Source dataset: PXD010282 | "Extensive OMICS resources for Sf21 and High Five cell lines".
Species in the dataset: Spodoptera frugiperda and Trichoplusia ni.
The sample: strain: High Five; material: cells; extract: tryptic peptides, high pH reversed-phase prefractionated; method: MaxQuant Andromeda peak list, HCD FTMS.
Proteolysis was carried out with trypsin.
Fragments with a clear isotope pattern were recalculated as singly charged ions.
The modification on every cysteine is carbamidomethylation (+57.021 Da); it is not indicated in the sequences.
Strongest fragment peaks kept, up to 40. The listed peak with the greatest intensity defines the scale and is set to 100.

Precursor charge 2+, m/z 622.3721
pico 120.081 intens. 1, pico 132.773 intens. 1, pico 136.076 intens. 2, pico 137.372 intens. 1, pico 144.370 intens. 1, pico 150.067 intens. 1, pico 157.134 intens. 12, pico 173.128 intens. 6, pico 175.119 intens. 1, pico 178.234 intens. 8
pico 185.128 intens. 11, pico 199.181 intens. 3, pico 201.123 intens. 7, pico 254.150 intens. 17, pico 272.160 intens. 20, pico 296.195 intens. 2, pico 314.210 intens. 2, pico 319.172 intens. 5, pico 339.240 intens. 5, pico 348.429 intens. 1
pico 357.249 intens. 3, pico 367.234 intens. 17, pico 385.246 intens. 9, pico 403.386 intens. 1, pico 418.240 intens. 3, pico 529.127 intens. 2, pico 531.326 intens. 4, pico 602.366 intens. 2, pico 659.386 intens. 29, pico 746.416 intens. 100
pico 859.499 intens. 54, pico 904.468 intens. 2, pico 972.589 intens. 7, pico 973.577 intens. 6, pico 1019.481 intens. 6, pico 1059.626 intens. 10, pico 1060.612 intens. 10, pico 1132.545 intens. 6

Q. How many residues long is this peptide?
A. It has 13 residues.

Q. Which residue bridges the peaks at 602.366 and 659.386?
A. The residue matching the gap of 57.020 is glycine (G), residue mass 57.021.

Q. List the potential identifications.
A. ALSLISGALVSGR, almost certain, 99%

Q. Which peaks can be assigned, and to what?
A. 175.12 = y1 +R | 319.17 = y3 +SG | 418.24 = y4 +V | 531.33 = y5 +L | 602.37 = y6 +A | 659.39 = y7 +G | 746.42 = y8 +S | 859.50 = y9 +I | 972.59 = y10 +L | 1059.63 = y11 +S | 185.13 = b2 +AL | 272.16 = b3 +S | 385.25 = b4 +L | 254.15 = b3-H2O | 367.23 = b4-H2O | 157.13 = a2 | 357.25 = a4 | 173.13 = internal LS-CO | 201.12 = internal LS | 296.20 = internal LSL-H2O | 314.21 = internal LSL

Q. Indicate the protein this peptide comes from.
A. Protein mini spindles isoform X1 (LOC118270971, A0A9R0DS53, Spodoptera frugiperda), residues 1572 to 1584; the same sequence is also encoded elsewhere (other genes: 2).